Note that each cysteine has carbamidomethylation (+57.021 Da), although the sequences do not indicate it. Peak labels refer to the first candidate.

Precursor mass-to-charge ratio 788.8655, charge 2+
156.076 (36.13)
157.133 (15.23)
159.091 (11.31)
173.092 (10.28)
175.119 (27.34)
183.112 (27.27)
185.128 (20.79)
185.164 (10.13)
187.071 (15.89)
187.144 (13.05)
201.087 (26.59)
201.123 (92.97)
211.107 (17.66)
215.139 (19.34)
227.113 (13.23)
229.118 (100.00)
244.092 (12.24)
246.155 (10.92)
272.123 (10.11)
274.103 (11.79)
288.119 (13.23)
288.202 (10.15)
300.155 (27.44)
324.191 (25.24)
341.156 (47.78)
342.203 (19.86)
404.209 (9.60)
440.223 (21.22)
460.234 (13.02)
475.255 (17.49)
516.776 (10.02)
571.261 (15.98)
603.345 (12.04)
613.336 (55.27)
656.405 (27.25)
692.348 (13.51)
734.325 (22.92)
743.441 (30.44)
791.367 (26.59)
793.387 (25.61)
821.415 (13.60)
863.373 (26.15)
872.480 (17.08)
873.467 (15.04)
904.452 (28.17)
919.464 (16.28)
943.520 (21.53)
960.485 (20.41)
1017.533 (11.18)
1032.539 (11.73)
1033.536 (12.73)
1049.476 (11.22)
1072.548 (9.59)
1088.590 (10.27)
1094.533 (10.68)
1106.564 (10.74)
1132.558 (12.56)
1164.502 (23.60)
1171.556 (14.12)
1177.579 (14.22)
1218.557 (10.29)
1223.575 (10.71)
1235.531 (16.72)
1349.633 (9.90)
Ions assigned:
ion	m/z
y1+	156.08
a2+	201.12
b2-H2O+	211.11
y2+	227.11
b2+	229.12
internal ADS	274.10
internal IAD	300.16
b3-H2O+	324.19
y3+	341.16
b3+	342.20
y4+	440.22
y5+	571.26
y6+	734.33
y7+	863.37
y9+	1049.48
y10+	1164.50
b11-H2O+	1218.56
y11+	1235.53
Match: EVIADSVEYMVNAH
Confidence: 99%
Modified residues: none; Calculated mass: 1575.7239 Da; Matched intensity: 41%; Backbone bonds with an ion: 11 of 13; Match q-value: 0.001; Protein match: Dihydroxy-acid dehydratase (ilvD, Q5LN98); Protein positions: 98-111; Organism: Ruegeria pomeroyi; Measured neutral mass: 1575.716 Da; Peptide ends: one end was not made by the enzyme

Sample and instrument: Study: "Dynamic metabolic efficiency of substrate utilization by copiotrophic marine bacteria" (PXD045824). The study's record names Alteromonas macleodii and Ruegeria pomeroyi DSS-3. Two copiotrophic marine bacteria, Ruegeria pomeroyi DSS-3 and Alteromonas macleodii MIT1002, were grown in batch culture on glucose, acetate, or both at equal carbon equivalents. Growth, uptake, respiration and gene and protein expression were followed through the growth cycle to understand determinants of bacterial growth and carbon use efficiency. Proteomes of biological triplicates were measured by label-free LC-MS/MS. The sample: strain: DSS-3; material: cells; medium: acetate. Digested with trypsin. These spectra were measured on Orbitrap Fusion.